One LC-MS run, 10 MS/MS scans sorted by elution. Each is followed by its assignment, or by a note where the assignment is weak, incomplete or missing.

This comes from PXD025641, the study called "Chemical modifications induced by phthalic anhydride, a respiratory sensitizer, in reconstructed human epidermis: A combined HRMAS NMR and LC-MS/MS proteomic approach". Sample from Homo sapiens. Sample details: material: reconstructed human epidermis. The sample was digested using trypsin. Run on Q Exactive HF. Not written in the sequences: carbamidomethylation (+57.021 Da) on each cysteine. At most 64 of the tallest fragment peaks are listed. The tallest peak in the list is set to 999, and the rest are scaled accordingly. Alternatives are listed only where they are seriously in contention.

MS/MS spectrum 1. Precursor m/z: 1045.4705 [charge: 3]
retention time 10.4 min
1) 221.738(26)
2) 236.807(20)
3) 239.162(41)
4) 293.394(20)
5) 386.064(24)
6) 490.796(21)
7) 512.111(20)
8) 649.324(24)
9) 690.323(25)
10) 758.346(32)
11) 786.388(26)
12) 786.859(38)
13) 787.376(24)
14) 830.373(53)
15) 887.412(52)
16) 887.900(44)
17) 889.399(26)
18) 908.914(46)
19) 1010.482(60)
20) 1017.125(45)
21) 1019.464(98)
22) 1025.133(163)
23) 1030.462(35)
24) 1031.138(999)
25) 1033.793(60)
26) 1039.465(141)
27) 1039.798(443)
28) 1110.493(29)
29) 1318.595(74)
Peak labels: 649.324 y6, 786.388 y7, 1010.482 y9, 758.346 y14(2+), 786.859 y15(2+), 830.373 y16(2+), 889.399 b8, 1318.595 b12, 1039.465 parent-17(3+), 1039.798 parent-17(3+) isotope
Top hit: GRQGSHHEQSVDRSGHSGSHHSHTTSQGR isolated at M+1, fair, 65%; alternatively GRQGSHHEQ[+0.9840]SVDRSGHSGSHHSHTTSQGR, speculative, 20%
Deamidation and a 13C precursor both add about 1 Da.

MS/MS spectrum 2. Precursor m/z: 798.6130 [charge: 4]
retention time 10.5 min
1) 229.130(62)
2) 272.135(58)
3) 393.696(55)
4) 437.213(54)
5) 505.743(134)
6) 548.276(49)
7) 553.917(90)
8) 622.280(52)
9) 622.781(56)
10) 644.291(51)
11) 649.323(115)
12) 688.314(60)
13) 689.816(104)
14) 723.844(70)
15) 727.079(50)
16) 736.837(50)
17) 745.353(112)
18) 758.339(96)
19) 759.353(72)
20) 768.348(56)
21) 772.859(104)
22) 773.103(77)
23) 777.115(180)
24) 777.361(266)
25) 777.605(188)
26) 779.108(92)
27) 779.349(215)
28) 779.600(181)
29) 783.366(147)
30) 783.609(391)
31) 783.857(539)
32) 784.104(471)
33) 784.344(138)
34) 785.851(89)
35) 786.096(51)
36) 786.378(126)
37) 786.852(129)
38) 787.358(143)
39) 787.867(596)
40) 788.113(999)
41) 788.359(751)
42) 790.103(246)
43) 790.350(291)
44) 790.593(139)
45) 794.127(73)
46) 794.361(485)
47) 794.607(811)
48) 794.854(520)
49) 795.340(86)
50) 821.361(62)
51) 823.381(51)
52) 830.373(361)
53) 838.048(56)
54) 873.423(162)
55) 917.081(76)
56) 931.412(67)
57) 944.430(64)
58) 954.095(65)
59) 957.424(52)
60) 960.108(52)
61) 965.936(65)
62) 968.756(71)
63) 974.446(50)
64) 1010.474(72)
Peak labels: 548.276 y5, 649.323 y6, 786.378 y7, 393.696 y7(2+), 873.423 y8, 437.213 y8(2+), 1010.474 y9, 505.743 y9(2+), 689.816 y13(2+), 758.339 y14(2+), 786.852 y15(2+), 830.373 y16(2+), 553.917 y16(3+), 965.936 y18(2+), 644.291 y18(3+), 931.412 y26(3+), 784.104 y29(4+), 272.135 b6(2+), 688.314 b13(2+), 944.430 b27(3+), 821.361 y16-18(2+), 957.424 y18-17(2+), 622.280 b12-17(2+), 622.781 b12-17(2+) isotope, 787.358 y15(2+) isotope
Top hit: GGRQGSHHEQSVDRSGHSGSHHSHTTSQGR isolated at M+1, speculative, 25%; alternatively GGR[+0.9840]QGSHHEQSVDRSGHSGSHHSHTTSQGR, speculative, 10%
Deamidation and a 13C precursor both add about 1 Da.

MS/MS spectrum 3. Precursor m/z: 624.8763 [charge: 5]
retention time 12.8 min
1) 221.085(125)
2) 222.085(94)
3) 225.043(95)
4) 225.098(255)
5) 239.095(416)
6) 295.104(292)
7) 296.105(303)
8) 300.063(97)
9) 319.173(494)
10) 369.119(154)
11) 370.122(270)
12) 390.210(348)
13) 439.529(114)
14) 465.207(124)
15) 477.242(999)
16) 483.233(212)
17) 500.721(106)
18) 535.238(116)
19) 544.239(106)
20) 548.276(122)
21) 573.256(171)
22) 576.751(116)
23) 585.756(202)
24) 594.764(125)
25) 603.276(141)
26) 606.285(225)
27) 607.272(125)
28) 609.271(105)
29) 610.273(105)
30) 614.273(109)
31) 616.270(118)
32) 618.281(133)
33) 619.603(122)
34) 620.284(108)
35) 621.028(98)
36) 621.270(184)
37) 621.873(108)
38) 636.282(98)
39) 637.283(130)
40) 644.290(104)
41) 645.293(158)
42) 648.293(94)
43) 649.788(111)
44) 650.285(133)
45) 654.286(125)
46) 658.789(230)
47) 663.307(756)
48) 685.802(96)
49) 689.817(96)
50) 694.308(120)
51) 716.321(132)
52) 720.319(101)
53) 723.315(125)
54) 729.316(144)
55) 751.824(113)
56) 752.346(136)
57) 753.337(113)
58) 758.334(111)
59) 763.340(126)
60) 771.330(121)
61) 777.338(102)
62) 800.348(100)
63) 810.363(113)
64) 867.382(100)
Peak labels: 319.173 y3, 390.210 y4, 477.242 y5, 606.285 y6, 663.307 y7, 644.290 y13(2+), 225.098 b2, 658.789 b12(2+), 439.529 b12(3+), 694.308 b13(2+), 751.824 b14(2+), 535.238 b10-17(2+), 585.756 b11-17(2+), 649.788 b12-18(2+), 685.802 b13-17(2+), 621.270 parent-17(5+), 650.285 b12-18(2+) isotope
Top hit: HSGSRHHEASTQ[+0.9840]ADSSRHSQSGQGESAGSR isolated at M+1, good, 85%

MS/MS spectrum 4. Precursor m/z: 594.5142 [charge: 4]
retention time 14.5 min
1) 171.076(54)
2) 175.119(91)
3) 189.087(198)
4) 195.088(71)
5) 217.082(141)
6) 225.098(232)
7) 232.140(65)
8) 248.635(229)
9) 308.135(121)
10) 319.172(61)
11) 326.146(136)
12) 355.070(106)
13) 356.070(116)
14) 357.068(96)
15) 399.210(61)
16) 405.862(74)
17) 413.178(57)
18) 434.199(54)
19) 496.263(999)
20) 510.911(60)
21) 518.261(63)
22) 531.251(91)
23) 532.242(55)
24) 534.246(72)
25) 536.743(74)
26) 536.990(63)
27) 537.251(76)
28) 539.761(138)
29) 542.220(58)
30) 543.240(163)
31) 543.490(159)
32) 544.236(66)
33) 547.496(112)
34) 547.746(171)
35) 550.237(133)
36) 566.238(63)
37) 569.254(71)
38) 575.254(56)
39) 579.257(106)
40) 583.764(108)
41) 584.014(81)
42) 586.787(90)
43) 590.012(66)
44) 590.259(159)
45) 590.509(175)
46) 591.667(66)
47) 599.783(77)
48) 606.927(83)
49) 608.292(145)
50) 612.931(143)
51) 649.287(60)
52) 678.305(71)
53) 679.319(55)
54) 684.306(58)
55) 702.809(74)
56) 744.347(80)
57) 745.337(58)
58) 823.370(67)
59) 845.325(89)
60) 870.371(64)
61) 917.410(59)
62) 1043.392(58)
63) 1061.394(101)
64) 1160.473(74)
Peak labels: 175.119 y1, 399.210 y3, 496.263 y4, 248.635 y4(2+), 539.761 y10(2+), 608.292 y11(2+), 405.862 y11(3+), 510.911 y14(3+), 823.370 y15(2+), 917.410 y17(2+), 547.496 y20(4+), 569.254 y21(4+), 189.087 b2, 326.146 b3, 413.178 b4, 542.220 b5, 845.325 b8, 1061.394 b10, 1160.473 b11, 531.251 y10-17(2+), 599.783 y11-17(2+), 171.076 b2-18, 308.135 b3-18, 1043.392 b10-18, 590.012 parent-18(4+), 590.259 parent-17(4+), 217.082 internal SE, 225.098 internal SH, 547.746 y20(4+) isotope, 590.509 parent-17(4+) isotope
Top hit: TSHSESTDSEVHSGGSHR[+0.9840]PHSR, good, 90%

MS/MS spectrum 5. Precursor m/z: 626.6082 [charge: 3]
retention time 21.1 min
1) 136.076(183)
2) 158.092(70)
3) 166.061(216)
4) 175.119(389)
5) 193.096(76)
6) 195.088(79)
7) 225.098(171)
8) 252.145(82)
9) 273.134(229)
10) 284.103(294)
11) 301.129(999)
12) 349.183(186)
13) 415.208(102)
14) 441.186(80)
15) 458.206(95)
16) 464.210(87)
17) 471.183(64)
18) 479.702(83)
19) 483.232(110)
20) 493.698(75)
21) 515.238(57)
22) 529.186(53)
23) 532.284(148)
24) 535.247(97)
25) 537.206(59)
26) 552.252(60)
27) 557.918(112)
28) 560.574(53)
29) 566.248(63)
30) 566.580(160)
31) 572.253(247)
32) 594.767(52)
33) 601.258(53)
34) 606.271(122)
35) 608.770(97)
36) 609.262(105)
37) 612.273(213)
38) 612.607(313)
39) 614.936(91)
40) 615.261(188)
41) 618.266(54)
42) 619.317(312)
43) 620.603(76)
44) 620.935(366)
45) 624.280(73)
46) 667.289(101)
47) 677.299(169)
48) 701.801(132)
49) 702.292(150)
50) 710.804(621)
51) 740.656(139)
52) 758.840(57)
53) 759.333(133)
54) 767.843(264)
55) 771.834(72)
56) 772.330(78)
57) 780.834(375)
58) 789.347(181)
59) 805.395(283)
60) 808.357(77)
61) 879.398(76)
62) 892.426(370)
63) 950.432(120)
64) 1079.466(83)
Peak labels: 175.119 y1, 532.284 y5, 619.317 y6, 805.395 y7, 892.426 y8, 667.289 y12(2+), 710.804 y13(2+), 789.347 y14(2+), 572.253 y15(3+), 301.129 b2, 493.698 b8(2+), 158.092 y1-17, 535.247 y10-17(2+), 701.801 y13-18(2+), 780.834 y14-17(2+), 441.186 b3-17, 273.134 a2, 620.603 parent-18(3+), 620.935 parent-17(3+), 195.088 internal GH, 225.098 internal HS, 136.076 Y immonium
Top hit: YHR[+0.9840]SSCGHSWSGGKDR, good, 90%

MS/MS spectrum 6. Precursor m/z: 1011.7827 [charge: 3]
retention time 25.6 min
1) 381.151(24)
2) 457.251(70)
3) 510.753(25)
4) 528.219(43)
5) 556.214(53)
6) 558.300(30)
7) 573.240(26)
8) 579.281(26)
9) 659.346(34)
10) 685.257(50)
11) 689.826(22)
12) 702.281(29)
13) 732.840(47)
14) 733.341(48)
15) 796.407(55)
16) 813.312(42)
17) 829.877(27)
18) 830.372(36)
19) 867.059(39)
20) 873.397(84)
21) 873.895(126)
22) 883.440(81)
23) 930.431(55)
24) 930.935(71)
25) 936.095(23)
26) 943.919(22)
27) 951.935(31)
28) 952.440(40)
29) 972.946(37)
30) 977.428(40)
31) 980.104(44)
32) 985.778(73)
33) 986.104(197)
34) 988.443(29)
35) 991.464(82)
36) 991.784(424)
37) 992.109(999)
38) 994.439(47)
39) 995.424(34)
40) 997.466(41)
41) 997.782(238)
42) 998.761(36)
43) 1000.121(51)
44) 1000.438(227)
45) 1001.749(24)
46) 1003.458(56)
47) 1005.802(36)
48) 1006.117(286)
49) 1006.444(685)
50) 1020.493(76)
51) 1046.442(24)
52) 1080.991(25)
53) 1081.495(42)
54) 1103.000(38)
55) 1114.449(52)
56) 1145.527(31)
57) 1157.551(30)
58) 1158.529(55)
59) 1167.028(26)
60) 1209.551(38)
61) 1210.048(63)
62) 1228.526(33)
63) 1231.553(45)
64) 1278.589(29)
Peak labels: 457.251 y4, 558.300 y5, 659.346 y6, 796.407 y7, 883.440 y8, 1020.493 y9, 510.753 y9(2+), 1157.551 y10, 579.281 y10(2+), 732.840 y13(2+), 829.877 y15(2+), 873.397 y16(2+), 951.935 y17(2+), 573.240 b5, 702.281 b6, 1003.458 y9-17, 1000.438 y18-18(2+), 556.214 b5-17, 685.257 b6-17, 813.312 b7-17, 1114.449 b10-17, 1006.117 parent-17(3+), 733.341 y13(2+) isotope, 830.372 y15(2+) isotope, 873.895 y16(2+) isotope, 952.440 y17(2+) isotope, 1006.444 parent-17(3+) isotope
Top hit: QGSYHEQSVDR[+0.9840]SGHSGYHHSHTTPQGR, good, 85%

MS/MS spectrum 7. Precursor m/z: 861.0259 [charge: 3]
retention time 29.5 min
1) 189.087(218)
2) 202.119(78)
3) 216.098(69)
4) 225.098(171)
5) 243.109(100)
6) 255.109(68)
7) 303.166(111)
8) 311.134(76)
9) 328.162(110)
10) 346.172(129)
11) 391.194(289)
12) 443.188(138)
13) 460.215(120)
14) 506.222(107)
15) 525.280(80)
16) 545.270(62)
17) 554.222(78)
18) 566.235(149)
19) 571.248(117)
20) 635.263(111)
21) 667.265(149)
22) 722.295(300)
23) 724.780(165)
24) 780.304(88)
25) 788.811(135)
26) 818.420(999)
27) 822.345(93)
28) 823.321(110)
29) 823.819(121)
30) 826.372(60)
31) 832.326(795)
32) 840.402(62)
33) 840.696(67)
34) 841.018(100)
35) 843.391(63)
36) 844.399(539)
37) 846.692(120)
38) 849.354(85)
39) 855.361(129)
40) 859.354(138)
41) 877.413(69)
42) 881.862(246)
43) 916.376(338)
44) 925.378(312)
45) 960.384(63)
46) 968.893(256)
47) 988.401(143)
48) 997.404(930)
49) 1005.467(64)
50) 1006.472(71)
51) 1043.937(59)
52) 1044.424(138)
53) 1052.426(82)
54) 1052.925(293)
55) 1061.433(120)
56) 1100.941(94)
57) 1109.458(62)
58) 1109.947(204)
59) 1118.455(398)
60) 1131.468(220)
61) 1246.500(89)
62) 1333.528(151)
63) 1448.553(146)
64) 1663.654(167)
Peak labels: 391.194 y3, 506.222 y4, 635.263 y5, 722.295 y6, 859.354 y7, 916.376 y8, 1131.468 y10, 566.235 y10(2+), 1246.500 y11, 1333.528 y12, 667.265 y12(2+), 1448.553 y13, 724.780 y13(2+), 788.811 y14(2+), 1663.654 y15, 832.326 y15(2+), 881.862 y16(2+), 925.378 y17(2+), 968.893 y18(2+), 997.404 y19(2+), 1061.433 y20(2+), 1118.455 y21(2+), 189.087 b2, 346.172 b3, 460.215 b4, 1005.467 b10, 780.304 y14-17(2+), 823.321 y15-18(2+), 823.819 y15-17(2+), 960.384 y18-17(2+), 988.401 y19-18(2+), 1052.426 y20-18(2+), 1052.925 y20-17(2+), 1109.458 y21-18(2+), 1109.947 y21-17(2+), 328.162 b3-18, 443.188 b4-17, 571.248 b5-17, 216.098 internal SQ, 225.098 internal HS, 243.109 internal NQ, 1006.472 b10 isotope
Top hit: TSR[+0.9840]NQGSSVSQDSDSQGHSEDSER, good, 90%

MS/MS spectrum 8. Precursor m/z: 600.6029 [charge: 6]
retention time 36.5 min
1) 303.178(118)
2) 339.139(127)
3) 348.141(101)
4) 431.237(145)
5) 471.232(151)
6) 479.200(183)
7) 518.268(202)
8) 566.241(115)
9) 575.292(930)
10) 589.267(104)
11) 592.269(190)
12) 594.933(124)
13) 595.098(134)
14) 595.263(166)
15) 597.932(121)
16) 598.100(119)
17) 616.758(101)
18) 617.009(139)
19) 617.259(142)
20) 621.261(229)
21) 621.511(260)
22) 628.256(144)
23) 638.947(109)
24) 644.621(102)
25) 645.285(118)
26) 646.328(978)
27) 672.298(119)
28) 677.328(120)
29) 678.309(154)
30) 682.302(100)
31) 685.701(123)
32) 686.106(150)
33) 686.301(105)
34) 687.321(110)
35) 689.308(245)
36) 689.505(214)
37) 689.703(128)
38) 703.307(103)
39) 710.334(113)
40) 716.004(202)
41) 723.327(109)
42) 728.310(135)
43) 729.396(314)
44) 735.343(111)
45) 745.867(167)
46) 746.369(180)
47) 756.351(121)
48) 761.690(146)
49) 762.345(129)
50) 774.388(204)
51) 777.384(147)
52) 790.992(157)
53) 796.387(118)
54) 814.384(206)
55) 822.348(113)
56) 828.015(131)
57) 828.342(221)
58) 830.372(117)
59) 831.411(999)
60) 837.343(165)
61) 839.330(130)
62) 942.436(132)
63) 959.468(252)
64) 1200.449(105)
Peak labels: 303.178 y2, 431.237 y3, 518.268 y4, 575.292 y5, 646.328 y6, 774.388 y7, 831.411 y8, 959.468 y9, 745.867 y14(2+), 796.387 y15(2+), 716.004 y20(3+), 761.690 y21(3+), 814.384 y8-17, 942.436 y9-17, 471.232 y9-18(2+), 479.200 b5-17, 348.141 b7-17(2+), 1200.449 b12-17, 339.139 internal GSGH, 746.369 y14(2+) isotope
Top hit: R[+0.9840]GSGHSESSDSEVHSWGSHTHSGHIQGQAGSQQR, good, 90%

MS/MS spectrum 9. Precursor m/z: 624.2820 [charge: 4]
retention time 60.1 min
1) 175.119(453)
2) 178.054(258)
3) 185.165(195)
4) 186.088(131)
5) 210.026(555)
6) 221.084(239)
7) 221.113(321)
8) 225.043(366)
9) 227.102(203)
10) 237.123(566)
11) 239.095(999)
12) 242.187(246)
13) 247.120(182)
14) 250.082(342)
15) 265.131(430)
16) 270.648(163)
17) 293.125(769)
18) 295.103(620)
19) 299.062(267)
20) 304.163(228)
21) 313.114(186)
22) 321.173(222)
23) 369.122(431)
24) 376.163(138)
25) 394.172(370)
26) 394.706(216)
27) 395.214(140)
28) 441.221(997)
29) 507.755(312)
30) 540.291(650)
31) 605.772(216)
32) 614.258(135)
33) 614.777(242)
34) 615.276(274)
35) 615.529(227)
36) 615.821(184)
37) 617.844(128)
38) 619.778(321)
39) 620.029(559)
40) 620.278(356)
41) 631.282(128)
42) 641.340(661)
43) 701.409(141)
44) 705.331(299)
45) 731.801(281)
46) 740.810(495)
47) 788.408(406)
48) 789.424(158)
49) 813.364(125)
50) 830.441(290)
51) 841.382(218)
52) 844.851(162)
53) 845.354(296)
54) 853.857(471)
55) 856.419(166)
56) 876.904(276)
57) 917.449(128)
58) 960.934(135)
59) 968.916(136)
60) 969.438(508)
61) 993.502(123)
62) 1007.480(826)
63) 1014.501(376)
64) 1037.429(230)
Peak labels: 175.119 y1, 304.163 y2, 441.221 y3, 221.113 y3(2+), 540.291 y4, 270.648 y4(2+), 641.340 y5, 321.173 y5(2+), 788.408 y6, 394.706 y6(2+), 917.449 y7, 1014.501 y8, 507.755 y8(2+), 705.331 y11(2+), 841.382 y14(2+), 876.904 y15(2+), 969.438 y17(2+), 293.125 b2, 394.172 b3, 614.258 b5, 813.364 b7, 740.810 b13(2+), 853.857 b15(2+), 960.934 y17-17(2+), 376.163 b3-18, 731.801 b13-18(2+), 844.851 b15-18(2+), 845.354 b15-17(2+), 968.916 b17-18(2+), 265.131 a2, 619.778 parent-18(4+), 620.029 parent-17(4+), 186.088 internal GQ, 227.102 internal EP, 620.278 parent-17(4+) isotope
Top hit: [+26.0157]-EHTYGQAGSQHEEPEFTVHER, good, 90%

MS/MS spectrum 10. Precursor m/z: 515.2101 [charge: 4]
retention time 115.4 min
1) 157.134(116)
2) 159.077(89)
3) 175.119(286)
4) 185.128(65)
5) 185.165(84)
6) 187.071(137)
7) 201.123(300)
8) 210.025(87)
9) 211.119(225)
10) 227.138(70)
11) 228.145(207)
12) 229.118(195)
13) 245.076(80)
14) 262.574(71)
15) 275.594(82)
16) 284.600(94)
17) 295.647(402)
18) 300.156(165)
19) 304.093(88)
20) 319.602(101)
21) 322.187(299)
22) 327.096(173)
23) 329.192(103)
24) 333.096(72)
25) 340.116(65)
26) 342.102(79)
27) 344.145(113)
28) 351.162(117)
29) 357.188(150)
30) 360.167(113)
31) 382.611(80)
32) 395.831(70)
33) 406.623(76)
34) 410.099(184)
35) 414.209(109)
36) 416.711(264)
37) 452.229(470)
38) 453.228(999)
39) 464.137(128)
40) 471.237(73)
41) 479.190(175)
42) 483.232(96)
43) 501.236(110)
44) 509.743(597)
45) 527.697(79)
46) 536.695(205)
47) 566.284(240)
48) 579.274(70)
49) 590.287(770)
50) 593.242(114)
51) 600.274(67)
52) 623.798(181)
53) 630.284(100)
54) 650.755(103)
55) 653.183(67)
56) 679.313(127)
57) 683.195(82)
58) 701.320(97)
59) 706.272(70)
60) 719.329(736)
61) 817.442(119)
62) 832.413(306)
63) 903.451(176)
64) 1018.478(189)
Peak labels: 175.119 y1, 322.187 y2, 453.228 y3, 590.287 y4, 295.647 y4(2+), 719.329 y5, 360.167 y5(2+), 832.413 y6, 416.711 y6(2+), 903.451 y7, 452.229 y7(2+), 1018.478 y8, 509.743 y8(2+), 566.284 y9(2+), 623.798 y10(2+), 228.145 b2, 357.188 b3, 414.209 b4, 501.236 b5, 683.195 b6, 342.102 b6(2+), 406.623 b7(2+), 464.137 b8(2+), 701.320 y5-18, 351.162 y5-18(2+), 679.313 y11-18(2+), 211.119 b2-17, 483.232 b5-18, 333.096 b6-18(2+), 329.192 a3, 157.134 internal AL-28, 159.077 internal EG-28, 185.128 internal AL, 187.071 internal EG, 201.123 internal DL-28, 229.118 internal DL, 245.076 internal ED, 300.156 internal LDA, 344.145 internal DLD
Top hit: AREGSEEDLDALEHMFR, carrying an iron(III) ion in place of three protons (+52.911 Da) at an undetermined site, good, 90%